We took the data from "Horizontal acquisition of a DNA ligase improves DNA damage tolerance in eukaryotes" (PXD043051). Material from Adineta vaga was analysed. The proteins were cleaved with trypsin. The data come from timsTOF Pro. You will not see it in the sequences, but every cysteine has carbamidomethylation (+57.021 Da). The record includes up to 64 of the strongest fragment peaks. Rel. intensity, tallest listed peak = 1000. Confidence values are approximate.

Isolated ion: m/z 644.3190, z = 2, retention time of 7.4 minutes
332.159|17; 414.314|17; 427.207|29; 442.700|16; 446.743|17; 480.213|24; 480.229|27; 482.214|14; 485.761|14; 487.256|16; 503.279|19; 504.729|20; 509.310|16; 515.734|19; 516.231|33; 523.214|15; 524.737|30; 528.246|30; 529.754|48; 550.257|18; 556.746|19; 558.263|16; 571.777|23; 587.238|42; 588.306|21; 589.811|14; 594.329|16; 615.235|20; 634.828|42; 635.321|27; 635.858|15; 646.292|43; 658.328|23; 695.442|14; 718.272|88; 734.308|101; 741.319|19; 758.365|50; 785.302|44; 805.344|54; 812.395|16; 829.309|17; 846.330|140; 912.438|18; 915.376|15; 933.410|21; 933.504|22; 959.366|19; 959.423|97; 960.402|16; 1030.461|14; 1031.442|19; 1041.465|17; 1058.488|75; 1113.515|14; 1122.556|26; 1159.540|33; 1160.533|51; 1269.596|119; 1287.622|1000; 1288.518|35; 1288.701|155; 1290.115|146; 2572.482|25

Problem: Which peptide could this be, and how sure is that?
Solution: KTVLQMCHDR
Confidence: 99%

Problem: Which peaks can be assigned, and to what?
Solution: 846.330 -> y6+, 959.423 -> y7+, 718.272 -> y5+, 1058.488 -> y8+, 529.754 -> y8++, 587.238 -> y4+, 1159.540 -> y9+, 427.207 -> y3+, 635.321 -> prec-H2O++, 480.213 -> y7++, 1041.465 -> y8-NH3+, 829.309 -> y6-NH3+, 1113.515 -> b9+

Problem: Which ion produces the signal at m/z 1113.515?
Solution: The ion at m/z 1113.515 is b9+, corresponding to the first 9 residues (KTVLQMCHD), charge 1+.

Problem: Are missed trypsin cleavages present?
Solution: The sequence shows 1: after K1.

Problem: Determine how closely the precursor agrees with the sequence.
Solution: +0.8 ppm, based on a calculated m/z of 644.3185.

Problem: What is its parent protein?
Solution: DNA-directed RNA polymerases I, II, and III subunit RPABC1 (EDS130_LOCUS27596, A0A814G4C2, Adineta ricciae), residues 15 to 24 (not unique: other genes encoding it, 2).